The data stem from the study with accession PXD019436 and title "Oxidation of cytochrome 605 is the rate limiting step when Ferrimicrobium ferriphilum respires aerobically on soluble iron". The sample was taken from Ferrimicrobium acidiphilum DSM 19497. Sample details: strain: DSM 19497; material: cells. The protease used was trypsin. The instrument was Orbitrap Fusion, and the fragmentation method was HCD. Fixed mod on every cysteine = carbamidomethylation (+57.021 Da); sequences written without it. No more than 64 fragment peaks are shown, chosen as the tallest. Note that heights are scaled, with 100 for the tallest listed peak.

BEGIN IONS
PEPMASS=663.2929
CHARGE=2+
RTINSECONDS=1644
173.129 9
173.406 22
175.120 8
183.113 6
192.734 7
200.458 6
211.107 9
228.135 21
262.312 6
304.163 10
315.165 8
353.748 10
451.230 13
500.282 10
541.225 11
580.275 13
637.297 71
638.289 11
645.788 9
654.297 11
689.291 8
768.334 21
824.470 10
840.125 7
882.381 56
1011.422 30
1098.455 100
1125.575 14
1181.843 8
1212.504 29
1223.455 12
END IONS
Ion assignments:
m/z 175.120: y1
m/z 304.163: y2
m/z 451.230: y3
m/z 580.275: y4
m/z 637.297: y5
m/z 768.334: y6
m/z 882.381: y7
m/z 1011.422: y8
m/z 1098.455: y9
m/z 1212.504: y10
m/z 228.135: b2
m/z 315.165: b3
m/z 689.291: b6
m/z 211.107: b2-NH3
m/z 541.225: b5-NH3
m/z 654.297: p-H2O 2+
Proposed peptide: INSENMGQ(deam)FER [0.99]
PTMs: deamidation on Q8
Formula: C54H84N16O21S
Error: -0.4 ppm
Intensity explained: 74%
Cleavages seen: 10 of 10
From protein: FeS cluster assembly protein SufB (sufB, A0A0D8FY05)
Position in protein: 205-215
Taxon: Ferrimicrobium acidiphilum
Precursor neutral mass: 1324.571 Da
Residues the ladder does not order: none